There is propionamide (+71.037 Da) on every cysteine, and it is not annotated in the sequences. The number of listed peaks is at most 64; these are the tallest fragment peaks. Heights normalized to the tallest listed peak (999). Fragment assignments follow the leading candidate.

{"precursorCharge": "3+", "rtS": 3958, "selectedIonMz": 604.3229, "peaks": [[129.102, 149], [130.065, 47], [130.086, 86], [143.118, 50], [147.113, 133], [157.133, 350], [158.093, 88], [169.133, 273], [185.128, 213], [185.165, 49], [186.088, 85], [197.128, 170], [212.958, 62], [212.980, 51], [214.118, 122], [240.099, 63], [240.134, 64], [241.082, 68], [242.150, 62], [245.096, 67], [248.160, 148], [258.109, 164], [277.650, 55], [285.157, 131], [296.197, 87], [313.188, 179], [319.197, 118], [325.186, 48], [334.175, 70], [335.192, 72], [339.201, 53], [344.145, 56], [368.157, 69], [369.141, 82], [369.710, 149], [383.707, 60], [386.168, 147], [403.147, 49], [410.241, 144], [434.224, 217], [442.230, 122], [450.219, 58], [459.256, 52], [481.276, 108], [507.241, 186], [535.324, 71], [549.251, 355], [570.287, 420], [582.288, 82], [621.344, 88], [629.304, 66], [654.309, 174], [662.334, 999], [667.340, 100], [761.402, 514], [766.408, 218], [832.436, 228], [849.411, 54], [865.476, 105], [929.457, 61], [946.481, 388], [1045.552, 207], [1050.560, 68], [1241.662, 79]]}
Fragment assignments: 129.102 is y1-H2O | 130.086 is y1-NH3 | 147.113 is y1 | 157.133 is a2 | 158.093 is int NA-CO | 169.133 is int PV-CO | 185.128 is b2 | 186.088 is int NA | 197.128 is int PV | 214.118 is int VN | 240.099 is int QE-H2O | 242.150 is int LQ | 248.160 is y2 | 258.109 is int QE | 285.157 is int VNA | 296.197 is int PVV | 313.188 is b3 | 319.197 is y3 | 325.186 is int QPV | 344.145 is int IDD | 368.157 is int QEQ-H2O | 386.168 is int QEQ | 403.147 is int DDAT | 410.241 is int PVVN | 434.224 is y4 | 442.230 is b4 | 481.276 is int PVVNA | 549.251 is y5 | 570.287 is b5 | 621.344 is y12++ | 662.334 is y6 | 667.340 is b6 | 761.402 is y7 | 766.408 is b7 | 832.436 is y8 | 865.476 is b8 | 929.457 is y9-NH3 | 946.481 is y9 | 1045.552 is y10 | 1050.560 is b10 | 1241.662 is y12
Top hit: ALQEQPVVNAVIDDATK
Reliability: confident, 99%
Modifications: none; Formula: C78H131N21O28; Error: -0.2 ppm; Matched intensity: 81%; Source protein: Dihydrolipoyllysine-residue succinyltransferase component of 2-oxoglutarate dehydrogenase complex, mitochondrial (DLST, P11179); Location: 293-309; Order not shown by the fragments: A1-L2

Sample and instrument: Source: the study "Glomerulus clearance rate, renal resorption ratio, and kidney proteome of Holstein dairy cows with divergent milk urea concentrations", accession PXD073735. Sampled organism(s): Bos taurus. Conditions of this sample: strain: German Holstein; material: kidney cortex and medulla; medium: total mixed ration, 15% crude protein. The peptides come from proteins digested with trypsin. These spectra were measured on Q Exactive HF.